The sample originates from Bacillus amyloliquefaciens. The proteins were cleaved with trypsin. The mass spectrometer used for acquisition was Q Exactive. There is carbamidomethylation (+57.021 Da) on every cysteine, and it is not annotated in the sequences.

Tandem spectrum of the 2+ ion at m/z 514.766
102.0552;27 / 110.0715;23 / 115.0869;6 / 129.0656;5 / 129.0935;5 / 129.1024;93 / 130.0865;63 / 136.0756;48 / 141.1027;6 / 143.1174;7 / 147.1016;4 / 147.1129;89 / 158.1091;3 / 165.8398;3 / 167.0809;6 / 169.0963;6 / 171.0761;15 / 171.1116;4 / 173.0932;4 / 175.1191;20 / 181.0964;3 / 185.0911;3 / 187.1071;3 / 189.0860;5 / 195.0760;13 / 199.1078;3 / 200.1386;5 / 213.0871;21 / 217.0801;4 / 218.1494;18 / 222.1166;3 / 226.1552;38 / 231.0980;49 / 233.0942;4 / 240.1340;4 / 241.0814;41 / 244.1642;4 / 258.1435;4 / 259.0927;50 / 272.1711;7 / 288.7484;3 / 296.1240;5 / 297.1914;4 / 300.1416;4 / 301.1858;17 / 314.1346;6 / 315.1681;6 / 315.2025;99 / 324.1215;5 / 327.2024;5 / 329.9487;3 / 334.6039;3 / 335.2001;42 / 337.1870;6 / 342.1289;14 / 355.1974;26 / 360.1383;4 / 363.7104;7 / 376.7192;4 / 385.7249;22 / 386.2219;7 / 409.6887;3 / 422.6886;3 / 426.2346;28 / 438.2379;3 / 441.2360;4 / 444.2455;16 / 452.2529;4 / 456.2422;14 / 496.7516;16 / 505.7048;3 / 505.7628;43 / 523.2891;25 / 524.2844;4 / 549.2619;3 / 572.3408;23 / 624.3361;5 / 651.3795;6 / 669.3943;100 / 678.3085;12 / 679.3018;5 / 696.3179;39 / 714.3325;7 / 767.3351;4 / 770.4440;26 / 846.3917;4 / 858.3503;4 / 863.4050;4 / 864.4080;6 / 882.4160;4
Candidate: EETPKEPAK (confidence 0.99)
Mods: none
Chemical formula: C44H73N11O17
Calculated mass: 1027.5186 Da
Intensity explained: 75%
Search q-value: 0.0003
Taxon: Bacillus amyloliquefaciens
Measured neutral mass: 1027.517 Da
Peaks accounted for: 147.1129 (y1); 218.1494 (y2); 315.2025 (y3); 444.2455 (y4); 572.3408 (y5); 669.3943 (y6); 335.2001 (y6(2+)); 770.4440 (y7); 385.7249 (y7(2+)); 259.0927 (b2); 360.1383 (b3); 714.3325 (b6); 882.4160 (b8); 129.1024 (y1-H2O); 130.0865 (y1-NH3); 200.1386 (y2-H2O); 297.1914 (y3-H2O); 426.2346 (y4-H2O); 651.3795 (y6-H2O); 376.7192 (y7-H2O(2+)); 441.2360 (y8-H2O(2+)); 241.0814 (b2-H2O); 342.1289 (b3-H2O); 696.3179 (b6-H2O); 864.4080 (b8-H2O); 102.0552 (a1); 231.0980 (a2); 505.7628 (p-H2O(2+)); 141.1027 (internal PA-CO); 169.0963 (internal PA); 171.1116 (internal TP-CO); 181.0964 (internal TP-H2O); 199.1078 (internal TP); 226.1552 (internal PK); 240.1340 (internal KE-H2O); 258.1435 (internal KE); 327.2024 (internal TPK); 337.1870 (internal PKE-H2O); 355.1974 (internal PKE); 452.2529 (internal PKEP); 456.2422 (internal ETPK); 523.2891 (internal PKEPA)